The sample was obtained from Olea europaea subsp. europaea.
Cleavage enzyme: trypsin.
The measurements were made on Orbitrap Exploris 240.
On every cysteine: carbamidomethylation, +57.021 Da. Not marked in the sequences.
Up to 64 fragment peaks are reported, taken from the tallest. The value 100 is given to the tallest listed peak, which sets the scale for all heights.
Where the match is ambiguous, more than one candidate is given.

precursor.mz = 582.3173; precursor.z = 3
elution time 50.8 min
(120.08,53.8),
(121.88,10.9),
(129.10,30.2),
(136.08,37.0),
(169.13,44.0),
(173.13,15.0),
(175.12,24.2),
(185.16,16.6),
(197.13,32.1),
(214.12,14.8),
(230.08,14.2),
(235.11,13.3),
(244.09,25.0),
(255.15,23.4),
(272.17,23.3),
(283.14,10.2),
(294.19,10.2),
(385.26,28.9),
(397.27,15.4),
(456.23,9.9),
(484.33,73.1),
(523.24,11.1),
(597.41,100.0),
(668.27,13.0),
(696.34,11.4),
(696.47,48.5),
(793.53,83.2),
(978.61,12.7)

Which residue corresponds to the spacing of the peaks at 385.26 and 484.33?
A gap of 99.07 fits valine (V), residue mass 99.07.

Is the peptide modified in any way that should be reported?
No modification to report.

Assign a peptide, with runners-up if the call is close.
GGDQFYVNAPVIVIPR
Assignment confidence: confident, 99%

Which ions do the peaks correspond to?
y5 (597.41), y7 (793.53), y4 (484.33), F immonium (120.08), y6 (696.47), internal PV-CO (169.13), Y immonium (136.08), internal PV (197.13), y3 (385.26), internal DQ (244.09), y1 (175.12), y2-NH3 (255.15), y2 (272.17), y7^2 (397.27), internal VN (214.12), b3 (230.08), b6 (668.27), y9 (978.61)

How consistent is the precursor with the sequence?
The expected m/z is 582.3175, making the error -0.4 ppm.

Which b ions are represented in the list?
b3 and b6.

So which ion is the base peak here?
The annotation at m/z 597.41 is y5, which stands for the last 5 residues (IVIPR), charge 1+.

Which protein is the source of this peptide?
Aspartyl protease family 1-like (OLEA9_A018714, A0A8S0UXH0), residues 383 to 398.